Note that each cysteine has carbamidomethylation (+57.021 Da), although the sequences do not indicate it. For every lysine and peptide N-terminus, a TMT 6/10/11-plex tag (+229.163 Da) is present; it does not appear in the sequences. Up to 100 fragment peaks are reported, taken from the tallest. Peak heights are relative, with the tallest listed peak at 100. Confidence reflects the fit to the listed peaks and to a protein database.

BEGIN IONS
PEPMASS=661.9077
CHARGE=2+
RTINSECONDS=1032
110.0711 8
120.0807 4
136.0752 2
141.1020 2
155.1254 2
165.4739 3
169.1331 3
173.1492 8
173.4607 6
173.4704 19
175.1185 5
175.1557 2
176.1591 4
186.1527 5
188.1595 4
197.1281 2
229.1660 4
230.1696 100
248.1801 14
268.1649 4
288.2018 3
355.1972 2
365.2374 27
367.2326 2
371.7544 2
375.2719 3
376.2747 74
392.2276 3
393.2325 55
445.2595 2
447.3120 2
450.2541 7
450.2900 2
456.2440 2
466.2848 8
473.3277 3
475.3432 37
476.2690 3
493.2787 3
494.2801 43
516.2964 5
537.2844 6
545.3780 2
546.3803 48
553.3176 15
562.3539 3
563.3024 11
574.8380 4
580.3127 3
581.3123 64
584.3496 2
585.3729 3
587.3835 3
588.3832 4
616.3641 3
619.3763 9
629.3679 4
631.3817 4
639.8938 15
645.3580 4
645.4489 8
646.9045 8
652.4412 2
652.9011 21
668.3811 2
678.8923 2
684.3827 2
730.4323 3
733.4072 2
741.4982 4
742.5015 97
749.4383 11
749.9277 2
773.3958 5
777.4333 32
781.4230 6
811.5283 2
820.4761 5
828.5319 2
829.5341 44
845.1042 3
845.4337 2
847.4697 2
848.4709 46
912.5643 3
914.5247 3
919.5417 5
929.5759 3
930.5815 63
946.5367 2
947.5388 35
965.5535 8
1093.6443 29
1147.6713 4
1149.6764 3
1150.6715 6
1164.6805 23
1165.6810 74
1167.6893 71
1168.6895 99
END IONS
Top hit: YTSPVAVK
Posterior probability: 99%
Modifications: only the fixed ones
Monoisotopic mass: 1321.8011 Da
Precursor mass error: -0.2 ppm
Bond coverage: 7 of 7
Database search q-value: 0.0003
Organism: Chaetomium thermophilum
Order taken from the database: none
Ion assignments:
imm(Y)	136.0752
int. PV-CO	169.1331
int. PV	197.1281
intact tag	230.1696
int. PVA	268.1649
int. SPVA	355.1972
a1	365.2374
int. PVAV	367.2326
y5^2	371.7544
y1	376.2747
b1	393.2325
a2	466.2848
y2	475.3432
b2-H2O	476.2690
b2	494.2801
y3	546.3803
a3	553.3176
b3-H2O	563.3024
b3	581.3123
y4	645.4489
precursor-H2O^2	652.9011
y5	742.5015
a5	749.4383
b5	777.4333
y6-H2O	811.5283
a6	820.4761
y6	829.5341
b6	848.4709
y7-H2O	912.5643
a7	919.5417
y7	930.5815
b7	947.5388

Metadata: Taxon: Thermochaetoides thermophila. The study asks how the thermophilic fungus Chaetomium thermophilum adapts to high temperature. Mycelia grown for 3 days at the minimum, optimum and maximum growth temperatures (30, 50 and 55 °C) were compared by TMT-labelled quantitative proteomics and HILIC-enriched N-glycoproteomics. The sample: strain: CGMCC 3.17990; material: mycelium; medium: CCM medium; time: 3 days growth; temperature: 30, 50 and 55 °C mixed in one TMT set; fraction: 18. Digestion of the proteins employed trypsin. Acquired on Q Exactive Plus with HCD.